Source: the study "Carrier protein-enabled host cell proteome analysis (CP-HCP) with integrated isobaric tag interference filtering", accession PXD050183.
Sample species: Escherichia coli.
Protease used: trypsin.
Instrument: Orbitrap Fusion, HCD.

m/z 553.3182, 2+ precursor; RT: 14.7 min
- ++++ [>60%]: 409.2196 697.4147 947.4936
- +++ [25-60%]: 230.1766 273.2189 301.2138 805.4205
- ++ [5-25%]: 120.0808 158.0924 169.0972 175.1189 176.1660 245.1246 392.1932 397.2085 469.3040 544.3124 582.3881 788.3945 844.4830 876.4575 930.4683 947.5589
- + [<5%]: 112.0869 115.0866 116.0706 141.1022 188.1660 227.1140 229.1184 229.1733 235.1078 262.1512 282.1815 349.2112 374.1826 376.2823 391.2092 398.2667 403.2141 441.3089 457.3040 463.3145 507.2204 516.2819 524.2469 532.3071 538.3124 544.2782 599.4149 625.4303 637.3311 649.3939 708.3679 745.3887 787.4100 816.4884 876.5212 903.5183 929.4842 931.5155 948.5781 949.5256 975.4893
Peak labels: 175.1189 -> y1, 262.1512 -> y2, 409.2196 -> y3, 524.2469 -> y4, 637.3311 -> y5, 708.3679 -> y6, 805.4205 -> y7, 403.2141 -> y7^2, 582.3881 -> b4, 697.4147 -> b5, 844.4830 -> b6, 931.5155 -> b7, 158.0924 -> y1-NH3, 245.1246 -> y2-NH3, 391.2092 -> y3-H2O, 392.1932 -> y3-NH3, 507.2204 -> y4-NH3, 787.4100 -> y7-H2O, 788.3945 -> y7-NH3, 816.4884 -> a6, 903.5183 -> a7, 544.3124 -> precursor-H2O^2, 141.1022 -> int(PA-CO), 169.0972 -> int(PA), 229.1184 -> int(LD), 235.1078 -> int(FS), 282.1815 -> int(PAL), 397.2085 -> int(PALD), 544.2782 -> int(PALDF), 112.0869 -> R-NH3 immonium, 120.0808 -> F immonium
Best candidate: [+229.1629]-APALDFSR
Probability correct: 99%
Mods: a TMT 6/10/11-plex tag on the N-terminus; Elemental formula: C47[13C]4H81N12[15N]O14; Calculated monoisotopic mass: 1104.6130 Da; Precursor mass error: +8.0 ppm; Intensity explained: 52%; Bond coverage: 7 of 7; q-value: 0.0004; Termini: one end was not made by the enzyme